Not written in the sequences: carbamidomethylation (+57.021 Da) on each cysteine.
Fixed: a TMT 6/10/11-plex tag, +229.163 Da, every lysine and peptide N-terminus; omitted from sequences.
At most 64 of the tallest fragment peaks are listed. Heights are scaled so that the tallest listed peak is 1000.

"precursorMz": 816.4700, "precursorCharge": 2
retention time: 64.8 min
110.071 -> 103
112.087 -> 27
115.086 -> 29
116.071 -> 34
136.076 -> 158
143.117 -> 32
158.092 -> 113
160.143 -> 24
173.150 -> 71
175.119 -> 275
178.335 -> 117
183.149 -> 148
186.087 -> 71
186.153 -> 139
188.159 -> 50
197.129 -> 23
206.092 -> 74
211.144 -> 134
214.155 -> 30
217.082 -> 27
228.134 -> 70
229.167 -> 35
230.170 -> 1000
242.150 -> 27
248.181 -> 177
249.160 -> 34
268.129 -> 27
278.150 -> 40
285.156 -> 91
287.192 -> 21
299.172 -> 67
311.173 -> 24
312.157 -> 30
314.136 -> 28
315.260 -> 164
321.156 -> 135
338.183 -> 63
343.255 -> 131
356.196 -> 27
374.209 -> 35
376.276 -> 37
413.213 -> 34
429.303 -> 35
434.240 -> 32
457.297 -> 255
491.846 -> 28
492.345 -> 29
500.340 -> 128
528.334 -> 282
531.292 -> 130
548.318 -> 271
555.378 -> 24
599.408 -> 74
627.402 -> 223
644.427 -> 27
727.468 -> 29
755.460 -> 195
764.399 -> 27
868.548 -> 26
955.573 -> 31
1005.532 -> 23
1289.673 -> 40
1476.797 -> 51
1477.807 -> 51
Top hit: INAVQISEPLYR, very high
Theoretical neutral mass: 1630.9245 Da
Error: +0.6 ppm
Share of listed intensity explained: 77%
Cleavages seen: 10 of 11
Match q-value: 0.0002
Organism: Homo sapiens
Neutral mass: 1630.925 Da
Assignments:
| m/z | ion |
|---|---|
| 230.170 | tag ion |
| 528.334 | b3 |
| 175.119 | y1 |
| 548.318 | y4 |
| 457.297 | b2 |
| 627.402 | b4 |
| 755.460 | b5 |
| 315.260 | a1 |
| 136.076 | imm. Y |
| 183.149 | int PL-CO |
| 321.156 | y2-NH3 |
| 211.144 | int PL |
| 343.255 | b1 |
| 531.292 | y4-NH3 |
| 500.340 | a3 |
| 158.092 | y1-NH3 |
| 285.156 | int NAV |
| 599.408 | a4 |
| 186.087 | int NA |
| 228.134 | int VQ |
| 299.172 | int AVQ |
| 338.183 | y2 |
| 1289.673 | y11 |
| 374.209 | int PLY |
| 429.303 | a2 |
| 413.213 | int NAVQ |
| 434.240 | y3-NH3 |
| 955.573 | b7 |
| 214.155 | int QI-CO |
| 727.468 | a5 |
| 314.136 | int SEP |
| 112.087 | imm. R-NH3 |
| 217.082 | int SE |
| 764.399 | y6 |
| 242.150 | int QI |
| 868.548 | b6 |
| 1005.532 | y8 |

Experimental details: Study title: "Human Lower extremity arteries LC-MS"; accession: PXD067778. The sample analysed here came from Homo sapiens. Conditions of this sample: material: lower extremity artery. Enzymatic digestion was performed using trypsin. Instrument: TripleTOF 5600 (fragmentation by HCD).